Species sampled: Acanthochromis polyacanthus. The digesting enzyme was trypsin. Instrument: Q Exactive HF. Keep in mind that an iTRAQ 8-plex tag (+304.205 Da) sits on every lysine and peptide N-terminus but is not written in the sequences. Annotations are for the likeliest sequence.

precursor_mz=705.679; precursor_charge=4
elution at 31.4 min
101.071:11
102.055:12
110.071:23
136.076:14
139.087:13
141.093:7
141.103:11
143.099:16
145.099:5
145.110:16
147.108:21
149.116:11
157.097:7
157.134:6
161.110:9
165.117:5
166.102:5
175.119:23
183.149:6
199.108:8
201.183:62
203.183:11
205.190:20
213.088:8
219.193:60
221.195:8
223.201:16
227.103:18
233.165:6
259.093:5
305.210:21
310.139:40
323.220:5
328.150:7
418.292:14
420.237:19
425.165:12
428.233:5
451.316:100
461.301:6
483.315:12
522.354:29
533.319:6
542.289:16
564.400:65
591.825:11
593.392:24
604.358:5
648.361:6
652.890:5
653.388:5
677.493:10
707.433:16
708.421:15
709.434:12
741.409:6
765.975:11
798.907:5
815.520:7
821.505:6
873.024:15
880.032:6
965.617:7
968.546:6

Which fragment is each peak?
y1 +K = 451.316; y2 +L = 564.400; y3 +I = 677.493; b1 +D = 420.237; b2 +I = 533.319; b3 +K = 965.617; b3++ = 483.315; b6++ +PQN = 652.890; b7++ +L = 709.434; b8++ +L = 765.975; b9++ +V = 815.520; b10++ +D = 873.024; internal-PET-H2O = 310.139; internal-PET = 328.150; immonium Q = 101.071; immonium E = 102.055; whole tag = 305.210; b6++ isotope = 653.388

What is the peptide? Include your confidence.
DIKPQNLLVDPETAILK - near certain, 98%

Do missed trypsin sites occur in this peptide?
The peptide contains none.

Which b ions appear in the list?
b1, b2, b3, b6, b7, b8, b9 and b10.

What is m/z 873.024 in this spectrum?
m/z 873.024 is assigned as b10++, that is, the first 10 residues (DIKPQNLLVD), charge 2+.

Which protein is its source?
[tau protein] kinase (A0A3Q1ENT3), residues 208 to 224 (shared; other genes: 1).